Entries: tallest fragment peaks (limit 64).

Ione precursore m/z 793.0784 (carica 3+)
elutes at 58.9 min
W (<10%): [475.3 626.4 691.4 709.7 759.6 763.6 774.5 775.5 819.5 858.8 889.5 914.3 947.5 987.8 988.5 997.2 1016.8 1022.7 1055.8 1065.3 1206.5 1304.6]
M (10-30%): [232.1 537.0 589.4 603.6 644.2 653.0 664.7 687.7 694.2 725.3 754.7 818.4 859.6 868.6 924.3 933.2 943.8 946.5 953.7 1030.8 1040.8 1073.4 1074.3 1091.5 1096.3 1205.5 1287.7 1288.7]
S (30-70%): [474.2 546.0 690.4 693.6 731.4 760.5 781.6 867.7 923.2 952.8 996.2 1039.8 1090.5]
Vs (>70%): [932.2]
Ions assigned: 232.1 y_2+ +GR, 474.2 y_4+ +IE, 589.4 y_5+ +D, 690.4 y_6+ +T, 818.4 y_7+ +K, 889.5 y_8+ +A, 946.5 y_9+ +G, 1090.5 y_11+ +GS, 546.0 y_11++, 1205.5 y_12+ +D, 603.6 y_12++, 1304.6 y_13+ +V, 653.0 y_13++, 709.7 y_14++ +I, 867.7 y_17++ +NTT, 932.2 y_18++ +E, 996.2 y_19++ +K, 1039.8 y_20++ +S, 693.6 y_20+++, 1096.3 y_21++ +I, 731.4 y_21+++, 1287.7 b_12+, 952.8 b_19++, 626.4 b_6-H2O+, 475.3 y_4+ iso1, 691.4 y_6+ iso1, 819.5 y_7+ iso1, 947.5 y_9+ iso1, 1091.5 y_11+ iso1, 1206.5 y_12+ iso1, 1288.7 b_12+ iso1
Proposed sequence: VSISKENTTIVDGSGAKTDIEGR
Confidence in the match: almost certain
Molecular formula: C98H169N29O39
Matched intensity: 60%
Residues the ladder does not order: V1-S2, N7-T9, G13-S14, I20-E21, G22-R23

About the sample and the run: The proteins had been digested by trypsin. MS2 spectra: CID, acquired on LTQ Orbitrap. Fragments were measured at unit resolution, so match them within 0.5 m/z.